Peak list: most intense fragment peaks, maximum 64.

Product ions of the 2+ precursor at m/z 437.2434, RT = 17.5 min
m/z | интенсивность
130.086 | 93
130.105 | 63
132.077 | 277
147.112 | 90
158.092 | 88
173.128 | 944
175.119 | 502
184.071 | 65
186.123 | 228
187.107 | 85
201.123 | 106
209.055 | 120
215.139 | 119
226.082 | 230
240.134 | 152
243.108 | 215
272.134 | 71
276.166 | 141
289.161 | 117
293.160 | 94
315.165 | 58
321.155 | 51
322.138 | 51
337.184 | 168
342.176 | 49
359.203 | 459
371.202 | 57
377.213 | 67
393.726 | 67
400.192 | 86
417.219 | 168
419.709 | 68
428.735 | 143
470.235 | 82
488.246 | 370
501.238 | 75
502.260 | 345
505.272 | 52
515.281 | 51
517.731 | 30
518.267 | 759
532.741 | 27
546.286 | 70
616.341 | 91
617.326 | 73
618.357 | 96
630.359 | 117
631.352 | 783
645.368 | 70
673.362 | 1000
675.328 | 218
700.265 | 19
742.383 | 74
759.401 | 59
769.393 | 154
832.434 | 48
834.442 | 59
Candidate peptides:
1. SLGKEPSR: firm
Modifications: none | Calculated mass: 872.4716 Da | Explained intensity: 44% | Bonds covered: 6 of 7 | Protein: Proliferation marker protein Ki-67 (Mki67, E9PVX6) | Order taken from the database: P6-S7
Fragment annotation: 673.362 (y(6)); 173.128 (a(2)); 175.119 (y(1)); 359.203 (y(3)); 488.246 (y(4)); 186.123 (int GK); 337.184 (y(6)++); 240.134 (b(3)-H2O); 201.123 (b(2)); 616.341 (y(5)); 158.092 (y(1)-NH3); 470.235 (y(4)-H2O); 393.726 (y(7)++); 315.165 (int GKE); 515.281 (b(5)); 342.176 (y(3)-NH3)

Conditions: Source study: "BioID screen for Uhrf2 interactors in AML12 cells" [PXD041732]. Source organism: Mus musculus. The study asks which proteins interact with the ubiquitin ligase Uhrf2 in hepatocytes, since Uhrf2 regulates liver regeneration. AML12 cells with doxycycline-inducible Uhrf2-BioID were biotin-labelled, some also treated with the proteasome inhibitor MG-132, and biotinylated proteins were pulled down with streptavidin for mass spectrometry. Experimental condition: strain: AML12; material: hepatocyte cell line cells; genotype: doxycycline-inducible Uhrf2-BioID; treatment: doxycycline + MG-132; dose: doxycycline 10 ug/ml, MG-132 5 uM; medium: DMEM, 10% FBS, 1% penicillin/streptomycin, 50 uM biotin; extract: streptavidin pull-down of biotinylated proteins. Protease for the digest: trypsin. Acquired on Q Exactive HF.